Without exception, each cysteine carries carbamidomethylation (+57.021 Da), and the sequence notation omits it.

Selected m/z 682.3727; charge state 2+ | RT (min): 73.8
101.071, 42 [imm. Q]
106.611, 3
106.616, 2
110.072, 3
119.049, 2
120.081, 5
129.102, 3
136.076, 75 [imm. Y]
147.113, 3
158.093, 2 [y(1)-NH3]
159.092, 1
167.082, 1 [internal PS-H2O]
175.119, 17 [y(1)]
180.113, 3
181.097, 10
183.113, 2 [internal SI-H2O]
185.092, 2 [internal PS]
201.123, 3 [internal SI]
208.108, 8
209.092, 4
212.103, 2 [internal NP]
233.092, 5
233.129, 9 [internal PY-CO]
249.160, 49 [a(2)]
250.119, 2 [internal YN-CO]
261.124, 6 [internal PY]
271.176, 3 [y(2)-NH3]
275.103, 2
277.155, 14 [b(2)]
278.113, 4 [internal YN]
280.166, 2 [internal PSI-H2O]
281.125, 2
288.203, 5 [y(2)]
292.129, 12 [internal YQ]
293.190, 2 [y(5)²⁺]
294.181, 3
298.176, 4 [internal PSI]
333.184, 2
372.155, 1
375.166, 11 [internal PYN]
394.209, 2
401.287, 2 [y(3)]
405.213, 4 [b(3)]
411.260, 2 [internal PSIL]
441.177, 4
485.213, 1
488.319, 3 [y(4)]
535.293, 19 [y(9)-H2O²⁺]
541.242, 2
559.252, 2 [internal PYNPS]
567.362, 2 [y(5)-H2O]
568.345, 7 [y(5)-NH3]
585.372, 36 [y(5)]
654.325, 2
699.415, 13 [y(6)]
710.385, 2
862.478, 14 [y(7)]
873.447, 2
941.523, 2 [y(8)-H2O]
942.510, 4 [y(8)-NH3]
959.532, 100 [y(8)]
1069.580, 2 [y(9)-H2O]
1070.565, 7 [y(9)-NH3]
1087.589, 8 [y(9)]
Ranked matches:
#1 LYQPYNPSILR 99%
Mods: none; Elemental formula: C64H98N16O17; Theoretical neutral mass: 1362.7296 Da; Backbone bonds with an ion: 9 of 10; Observed mass: 1362.731 Da; Residues whose order the peaks leave open: L1-Y2

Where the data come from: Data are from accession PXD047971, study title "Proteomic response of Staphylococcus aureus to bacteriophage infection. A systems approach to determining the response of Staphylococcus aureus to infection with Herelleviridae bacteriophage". Sample: Staphylococcus aureus. The sample: strain: SA191REV (sequence type 239); material: cells; medium: LB. Enzyme: trypsin. The peptides were measured on Q Exactive HF.